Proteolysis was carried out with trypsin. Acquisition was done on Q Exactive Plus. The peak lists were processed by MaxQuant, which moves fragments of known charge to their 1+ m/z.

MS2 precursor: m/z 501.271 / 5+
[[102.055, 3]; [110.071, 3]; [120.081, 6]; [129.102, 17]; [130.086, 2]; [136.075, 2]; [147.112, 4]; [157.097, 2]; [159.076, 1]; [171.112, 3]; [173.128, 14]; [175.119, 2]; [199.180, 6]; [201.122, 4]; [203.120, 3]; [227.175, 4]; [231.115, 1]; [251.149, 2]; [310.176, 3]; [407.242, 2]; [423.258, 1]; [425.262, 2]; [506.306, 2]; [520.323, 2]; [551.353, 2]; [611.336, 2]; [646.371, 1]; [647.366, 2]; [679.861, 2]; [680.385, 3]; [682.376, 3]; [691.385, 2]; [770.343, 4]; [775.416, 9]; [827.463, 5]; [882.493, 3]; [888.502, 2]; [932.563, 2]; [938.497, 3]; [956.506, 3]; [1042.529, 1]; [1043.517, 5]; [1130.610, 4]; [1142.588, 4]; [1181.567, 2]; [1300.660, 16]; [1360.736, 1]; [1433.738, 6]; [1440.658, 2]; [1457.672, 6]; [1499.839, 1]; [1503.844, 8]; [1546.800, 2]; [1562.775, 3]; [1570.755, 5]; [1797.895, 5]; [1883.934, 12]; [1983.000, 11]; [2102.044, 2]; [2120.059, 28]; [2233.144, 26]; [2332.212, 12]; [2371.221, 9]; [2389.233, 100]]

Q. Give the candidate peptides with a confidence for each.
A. LGVLHVGQKLEEQDEFEKIYK (confidence 0.99)

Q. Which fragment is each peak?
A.
| m/z | ion |
|---|---|
| 2389.233 | y20+ |
| 2120.059 | y17+ |
| 2233.144 | y18+ |
| 129.102 | y1-H2O+ |
| 1883.934 | y15+ |
| 2332.212 | y19+ |
| 1983.000 | y16+ |
| 2371.221 | y20-H2O+ |
| 120.081 | Imm-F |
| 1457.672 | y11+ |
| 827.463 | y6+ |
| 1570.755 | y12+ |
| 147.112 | y1+ |
| 956.506 | y7+ |
| 110.071 | Imm-H |
| 938.497 | y7-H2O+ |
| 310.176 | y2+ |
| 102.055 | Imm-E |
| 171.112 | b2+ |
| 136.075 | Imm-Y |
| 407.242 | int GVLH |
| 251.149 | int LH |
| 932.563 | b9+ |
| 157.097 | int GV |
| 130.086 | y1-NH3+ |
| 551.353 | y4+ |
| 520.323 | b5+ |
| 1440.658 | y11-NH3+ |
| 2102.044 | y17-H2O+ |
| 423.258 | y3+ |

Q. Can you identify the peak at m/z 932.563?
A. The peak at m/z 932.563 is b9+: the first 9 residues (LGVLHVGQK), charge 1+.

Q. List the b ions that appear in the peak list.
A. b2, b5 and b9.